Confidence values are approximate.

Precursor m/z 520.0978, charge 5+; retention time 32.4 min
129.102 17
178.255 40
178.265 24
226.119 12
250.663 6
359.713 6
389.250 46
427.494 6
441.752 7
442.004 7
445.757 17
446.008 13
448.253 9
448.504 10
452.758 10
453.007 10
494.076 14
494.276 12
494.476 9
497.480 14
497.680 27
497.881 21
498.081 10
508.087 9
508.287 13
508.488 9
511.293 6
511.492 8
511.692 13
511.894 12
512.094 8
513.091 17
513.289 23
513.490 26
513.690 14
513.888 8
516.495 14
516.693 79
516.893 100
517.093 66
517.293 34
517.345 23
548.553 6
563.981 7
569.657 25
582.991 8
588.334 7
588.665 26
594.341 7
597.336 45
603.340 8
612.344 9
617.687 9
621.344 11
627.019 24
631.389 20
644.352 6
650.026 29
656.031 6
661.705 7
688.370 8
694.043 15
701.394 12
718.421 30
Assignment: VQRLTYRRRLSYNTASNKTRL
Posterior probability: 0.90
Precursor error: +2.2 ppm
Matched intensity: 46%
Backbone bonds with an ion: 6 of 20
Protein: Large ribosomal subunit protein eL34 (RPL34, P49207)
Residues: 2-22
Organism: Homo sapiens
Explained peaks: [(516.893, "precursor-17^5+ M+1"), (516.693, "precursor-17^5+"), (517.093, "precursor-17^5+ M+2"), (389.250, "y(3)"), (517.293, "precursor-17^5+ M+3"), (718.421, "y(6)"), (569.657, "b(13)^3+"), (627.019, "b(15)^3+"), (517.345, "y(4)"), (631.389, "y(5)"), (445.757, "y(8)^2+"), (694.043, "b(17)^3+"), (516.495, "precursor-18^5+"), (701.394, "y(6)-17"), (603.340, "b(14)^3+"), (359.713, "y(6)^2+"), (656.031, "b(16)^3+"), (250.663, "y(4)-17^2+")]

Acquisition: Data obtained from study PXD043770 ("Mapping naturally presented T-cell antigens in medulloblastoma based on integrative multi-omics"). Sample from Homo sapiens. Conditions of this sample: material: brain tumor tissue; clinical group: medulloblastoma; extract: HLA class II immunoprecipitation (Tü39 and L243). Undigested sample; no protease applied. MS/MS on Orbitrap Fusion Lumos, fragmentation by HCD.